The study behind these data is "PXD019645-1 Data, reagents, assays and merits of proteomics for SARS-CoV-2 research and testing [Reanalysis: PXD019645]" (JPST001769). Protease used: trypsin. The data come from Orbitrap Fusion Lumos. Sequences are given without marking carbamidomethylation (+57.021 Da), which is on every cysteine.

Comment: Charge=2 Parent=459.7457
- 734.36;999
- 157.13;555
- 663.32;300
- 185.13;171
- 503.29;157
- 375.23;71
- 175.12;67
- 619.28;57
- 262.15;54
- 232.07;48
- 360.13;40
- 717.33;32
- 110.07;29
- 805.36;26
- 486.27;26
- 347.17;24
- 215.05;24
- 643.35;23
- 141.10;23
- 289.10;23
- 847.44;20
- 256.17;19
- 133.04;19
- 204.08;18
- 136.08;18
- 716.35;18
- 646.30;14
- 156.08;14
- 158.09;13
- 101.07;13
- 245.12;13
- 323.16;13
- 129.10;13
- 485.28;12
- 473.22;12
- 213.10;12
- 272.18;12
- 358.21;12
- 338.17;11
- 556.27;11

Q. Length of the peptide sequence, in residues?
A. Peptide length = 8 residues.

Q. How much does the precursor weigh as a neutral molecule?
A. It is 917.477 Da, since (m/z − 1.00728) × 2 gives that value.

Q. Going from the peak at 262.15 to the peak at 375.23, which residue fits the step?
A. The interval measures 113.08 and matches leucine or isoleucine (L/I), residue mass 113.08.

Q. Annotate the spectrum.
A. 175.12 y1 +R; 262.15 y2 +S; 375.23 y3 +L; 503.29 y4 +Q; 663.32 y5 +C; 734.36 y6 +A; 847.44 y7 +I; 185.13 b2 +AI; 256.17 b3 +A; 158.09 y1-NH3; 245.12 y2-NH3; 358.21 y3-NH3; 485.28 y4-H2O; 486.27 y4-NH3; 646.30 y5-NH3; 323.16 y5-H2O^2+; 716.35 y6-H2O; 717.33 y6-NH3; 157.13 a2; 204.08 int AC-CO; 232.07 int AC; 289.10 int CQ; 360.13 int ACQ; 473.22 int IACQ; 101.07 immonium Q; 133.04 immonium C(cam)

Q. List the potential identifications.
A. AIACQLSR 0.99

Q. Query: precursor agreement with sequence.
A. theoretical_mz=459.7449; error=+1.7 ppm.

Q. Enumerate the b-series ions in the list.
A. b2 and b3.